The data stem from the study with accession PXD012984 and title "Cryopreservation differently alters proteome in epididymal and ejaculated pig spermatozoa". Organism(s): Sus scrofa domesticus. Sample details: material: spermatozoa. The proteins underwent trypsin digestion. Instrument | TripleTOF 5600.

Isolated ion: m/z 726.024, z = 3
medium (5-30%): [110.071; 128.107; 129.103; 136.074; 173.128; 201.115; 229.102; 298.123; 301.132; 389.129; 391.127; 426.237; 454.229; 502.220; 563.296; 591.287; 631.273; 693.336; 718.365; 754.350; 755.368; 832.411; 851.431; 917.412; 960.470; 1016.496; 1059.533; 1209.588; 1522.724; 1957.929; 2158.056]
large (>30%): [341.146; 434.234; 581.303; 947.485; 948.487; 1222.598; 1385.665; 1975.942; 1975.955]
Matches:
1. VTPDQLHYYVQNHFTSAR 0.99
Monoisotopic mass: 2175.0498 Da
Bond coverage: 10 of 17
Observed mass: 2175.050 Da
Order not shown by the fragments: V1-T2, P3-L6, T15-R18
Labelled peaks: 434.234 (y4) | 581.303 (y5) | 718.365 (y6) | 832.411 (y7) | 960.470 (y8) | 1059.533 (y9) | 1222.598 (y10) | 1385.665 (y11) | 693.336 (y11^2+) | 1522.724 (y12) | 1975.942 (y16) | 563.296 (y5-H2O) | 1957.929 (y16-H2O) | 173.128 (a2) | 301.132 (internal HY) | 341.146 (internal PDQ) | 454.229 (internal PDQL) | 591.287 (internal PDQLH) | 754.350 (internal PDQLHY) | 110.071 (H immonium) | 136.074 (Y immonium)